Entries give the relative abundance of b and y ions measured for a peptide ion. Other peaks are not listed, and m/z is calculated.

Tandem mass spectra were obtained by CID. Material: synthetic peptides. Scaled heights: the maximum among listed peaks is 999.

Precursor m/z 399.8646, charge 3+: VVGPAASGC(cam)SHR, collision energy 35
156.593	1	y2^2
175.119	41	y1
199.144	999	b2
200.109	110	y3^2
256.166	81	b3
280.124	6	y4^2
308.635	12	y5^2
312.178	9	y2
352.151	27	y6^2
353.218	7	b4
387.669	73	y7^2
423.188	31	y8^2
424.255	11	b5
471.714	376	y9^2
495.293	14	b6
512.237	10	b11^2
549.759	457	y11^2
559.241	6	y4
582.325	2	b7
616.262	23	y5
639.346	1	b8
703.294	35	y6
774.331	13	y7
799.377	1	b9
845.368	7	y8
942.421	1	y9

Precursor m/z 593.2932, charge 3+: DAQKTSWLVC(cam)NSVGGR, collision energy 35
175.119	42	y1
187.071	22	b2
222.116	2	b4^2
232.140	78	y2
238.135	3	y5^2
289.162	337	y3
295.156	26	y6^2
315.130	42	b3
316.156	27	b6^2
375.172	284	y7^2
388.230	288	y4
409.196	29	b7^2
424.706	400	y8^2
443.225	81	b4
465.738	359	b8^2
475.262	271	y5
481.248	143	y9^2
515.272	999	b9^2
544.273	80	b5
574.287	324	y10^2
589.305	95	y6
617.803	39	y11^2
631.305	67	b6
652.309	174	b11^2
668.327	66	y12^2
695.825	454	b12^2
732.375	408	y13^2
745.359	327	b13^2
749.336	827	y7
773.870	119	b14^2
796.404	133	y14^2
802.380	92	b15^2
817.384	173	b7
848.404	219	y8
930.468	482	b8
961.488	25	y9
1029.536	323	b9
1189.567	13	b10
1234.600	1	y11
1390.642	1	b12

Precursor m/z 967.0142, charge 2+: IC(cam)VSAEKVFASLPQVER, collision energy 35
274.122	7	b2
304.162	13	y2
373.190	16	b3
403.230	16	y3
444.236	4	b8^2
450.251	4	y8^2
460.222	16	b4
517.771	10	b9^2
531.260	34	b5
531.289	34	y4
553.289	10	b10^2
573.319	5	y10^2
628.341	678	y5
637.367	47	y11^2
653.347	6	b12^2
660.302	85	b6
701.874	15	b13^2
701.888	15	y12^2
737.407	16	y13^2
741.425	203	y6
780.923	88	y14^2
788.397	95	b7
815.437	10	b15^2
828.457	438	y7
830.457	164	y15^2
887.466	463	b8
899.495	391	y8
910.472	112	y16^2
1034.534	156	b9
1046.563	999	y9
1105.571	155	b10
1145.631	599	y10
1192.603	81	b11
1273.726	310	y11
1305.687	209	b12
1402.740	168	b13
1402.769	168	y12
1473.806	75	y13
1530.798	7	b14
1560.838	84	y14
1629.867	19	b15
1659.906	47	y15
1758.909	49	b16

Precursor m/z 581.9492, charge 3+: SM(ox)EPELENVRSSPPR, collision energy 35
175.119	14	y1
185.116	22	y3^2
235.075	146	b2
272.148	32	y5^2
272.172	32	y2
350.198	18	y6^2
364.117	151	b3
369.224	18	y3
399.733	11	y7^2
456.754	47	y8^2
461.170	38	b4
543.289	44	y5
577.817	7	y10^2
590.213	9	b5
601.280	6	b10^2
642.339	44	y11^2
688.312	17	b12^2
690.865	999	y12^2
699.390	13	y6
703.297	19	b6
736.838	6	b13^2
755.386	671	y13^2
785.364	12	b14^2
798.458	16	y7
832.339	14	b7
912.501	7	y8
946.382	5	b8
1041.544	1	y9
1045.451	5	b9
1288.584	1	b11
1375.616	1	b12

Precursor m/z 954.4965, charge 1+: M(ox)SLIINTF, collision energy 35
267.134	13	y2
348.159	430	b3
381.177	22	y3
461.243	771	b4
494.261	156	y4
574.327	822	b5
607.345	214	y5
688.370	458	b6
720.429	115	y6
789.417	999	b7
807.461	120	y7